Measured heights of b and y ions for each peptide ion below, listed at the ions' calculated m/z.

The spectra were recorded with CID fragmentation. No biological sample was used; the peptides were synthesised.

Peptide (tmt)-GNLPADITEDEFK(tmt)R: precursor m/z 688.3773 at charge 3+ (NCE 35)
266.692 : 1.0 "y2^2"
287.192 : 2.0 "b1"
340.226 : 12.0 "y3^2"
401.235 : 9.0 "b2"
404.748 : 51.0 "y4^2"
462.261 : 23.0 "y5^2"
514.319 : 23.0 "b3"
526.782 : 4.0 "y6^2"
532.377 : 3.0 "y2"
577.306 : 4.0 "y7^2"
611.371 : 3.0 "b4"
633.848 : 100.0 "y8^2"
679.445 : 10.0 "y3"
726.880 : 1.0 "y10^2"
775.407 : 31.0 "y11^2"
797.435 : 61.0 "b6"
808.488 : 5.0 "y4"
831.949 : 10.0 "y12^2"
888.970 : 3.0 "y13^2"
910.520 : 7.0 "b7"
923.515 : 6.0 "y5"
945.006 : 18.0 "b13^2"
1011.567 : 2.0 "b8"
1052.557 : 2.0 "y6"
1140.610 : 5.0 "b9"
1153.605 : 2.0 "y7"
1255.637 : 14.0 "b10"
1266.689 : 2.0 "y8"
1384.679 : 2.0 "b11"
1549.806 : 2.0 "y11"

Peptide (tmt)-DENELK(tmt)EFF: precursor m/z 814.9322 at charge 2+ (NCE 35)
345.197 : 12.0 "b1"
474.240 : 10.0 "b2"
588.283 : 7.0 "b3"
594.337 : 33.0 "b6^2"
658.859 : 100.0 "b7^2"
717.325 : 21.0 "b4"
732.393 : 80.0 "b8^2"
799.455 : 11.0 "y4"
830.409 : 8.0 "b5"
912.539 : 19.0 "y5"
1041.582 : 5.0 "y6"
1155.625 : 12.0 "y7"
1187.667 : 1.0 "b6"
1284.667 : 10.0 "y8"

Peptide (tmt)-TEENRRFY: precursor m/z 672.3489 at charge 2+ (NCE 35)
329.150 : 4.0 "y2"
331.218 : 9.0 "b1"
378.201 : 3.0 "y5^2"
430.227 : 7.0 "b5^2"
442.722 : 7.0 "y6^2"
460.260 : 45.0 "b2"
485.251 : 29.0 "y3"
507.244 : 4.0 "y7^2"
508.278 : 100.0 "b6^2"
581.812 : 26.0 "b7^2"
589.303 : 56.0 "b3"
641.352 : 62.0 "y4"
703.346 : 18.0 "b4"
755.395 : 42.0 "y5"
859.447 : 19.0 "b5"
884.437 : 25.0 "y6"
1013.480 : 3.0 "y7"

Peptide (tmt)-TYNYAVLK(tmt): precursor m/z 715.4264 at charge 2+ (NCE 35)
330.236 : 4.0 "y4^2"
331.218 : 34.0 "b1"
376.276 : 86.0 "y1"
489.360 : 100.0 "y2"
494.281 : 27.0 "b2"
588.428 : 55.0 "y3"
608.324 : 55.0 "b3"
659.465 : 81.0 "y4"
771.387 : 62.0 "b4"
822.529 : 46.0 "y5"
842.425 : 77.0 "b5"
936.572 : 51.0 "y6"
941.493 : 96.0 "b6"
1054.577 : 66.0 "b7"
1099.635 : 56.0 "y7"

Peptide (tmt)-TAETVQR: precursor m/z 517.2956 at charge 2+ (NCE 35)
175.119 : 49.1 "y1"
252.150 : 7.3 "y4^2"
303.178 : 20.0 "y2"
331.218 : 9.1 "b1"
352.190 : 3.6 "y6^2"
402.255 : 30.9 "b2"
503.294 : 85.4 "y4"
531.298 : 40.0 "b3"
632.345 : 41.8 "b4"
703.373 : 38.2 "y6"
731.414 : 54.5 "b5"
859.472 : 100.0 "b6"

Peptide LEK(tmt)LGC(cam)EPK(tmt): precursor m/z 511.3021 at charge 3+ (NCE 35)
237.168 : 8.0 "y2^2"
243.134 : 2.0 "b2"
300.700 : 4.0 "b3^2"
357.242 : 2.0 "b4^2"
376.276 : 15.0 "y1"
381.704 : 7.0 "y4^2"
385.752 : 2.0 "b5^2"
410.215 : 3.0 "y5^2"
465.768 : 19.0 "b6^2"
466.757 : 9.0 "y6^2"
473.328 : 100.0 "y2"
530.289 : 42.0 "b7^2"
578.815 : 4.0 "b8^2"
600.392 : 12.0 "b3"
602.371 : 17.0 "y3"
645.386 : 11.0 "y7^2"
713.476 : 8.0 "b4"
762.402 : 7.0 "y4"
770.497 : 8.0 "b5"
819.423 : 5.0 "y5"
930.528 : 2.0 "b6"
1059.571 : 3.0 "b7"

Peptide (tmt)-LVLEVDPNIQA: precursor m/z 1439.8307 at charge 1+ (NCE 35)
442.323 : 4.0 "b2"
542.293 : 1.0 "y5"
555.407 : 5.0 "b3"
684.449 : 16.0 "b4"
783.518 : 15.0 "b5"
898.545 : 100.0 "b6"
1109.640 : 7.0 "b8"
1222.724 : 23.0 "b9"
1350.783 : 20.0 "b10"

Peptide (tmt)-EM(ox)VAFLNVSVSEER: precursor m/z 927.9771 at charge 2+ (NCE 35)
304.162 : 29.0 "y2"
359.213 : 58.0 "b1"
433.204 : 11.6 "y3"
460.228 : 10.1 "y8^2"
506.248 : 21.7 "b2"
516.770 : 2.9 "y9^2"
520.236 : 29.0 "y4"
590.304 : 11.6 "y10^2"
605.317 : 27.5 "b3"
619.305 : 14.5 "y5"
675.357 : 10.1 "y12^2"
676.354 : 37.7 "b4"
706.337 : 60.9 "y6"
748.874 : 11.6 "y13^2"
805.405 : 37.7 "y7"
823.422 : 60.9 "b5"
919.448 : 55.1 "y8"
936.506 : 20.3 "b6"
1032.532 : 76.8 "y9"
1050.549 : 33.3 "b7"
1149.618 : 36.2 "b8"
1179.600 : 76.8 "y10"
1236.650 : 15.9 "b9"
1250.638 : 100.0 "y11"
1335.718 : 10.1 "b10"
1349.706 : 52.2 "y12"
1422.750 : 7.2 "b11"
1496.741 : 33.3 "y13"
1551.793 : 24.6 "b12"
1680.835 : 31.9 "b13"

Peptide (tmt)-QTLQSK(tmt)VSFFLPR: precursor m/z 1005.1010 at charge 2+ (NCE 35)
358.229 : 15.0 "b1"
385.256 : 5.0 "y3"
459.276 : 13.0 "b2"
532.324 : 8.0 "y4"
572.361 : 16.0 "b3"
611.879 : 2.0 "y8^2"
622.392 : 6.0 "b7^2"
655.395 : 6.0 "y9^2"
665.908 : 11.0 "b8^2"
679.393 : 11.0 "y5"
700.419 : 17.0 "b4"
719.424 : 8.0 "y10^2"
739.443 : 31.0 "b9^2"
766.425 : 33.0 "y6"
775.966 : 13.0 "y11^2"
787.451 : 6.0 "b5"
812.977 : 76.0 "b10^2"
826.490 : 24.0 "y12^2"
865.493 : 20.0 "y7"
869.519 : 100.0 "b11^2"
918.045 : 15.0 "b12^2"
1144.709 : 17.0 "b6"
1222.751 : 13.0 "y8"
1243.777 : 19.0 "b7"
1309.783 : 31.0 "y9"
1330.809 : 7.0 "b8"
1437.842 : 22.0 "y10"
1477.878 : 8.0 "b9"
1550.926 : 12.0 "y11"
1624.946 : 14.0 "b10"
1651.973 : 22.0 "y12"
1738.030 : 14.0 "b11"
1835.083 : 7.0 "b12"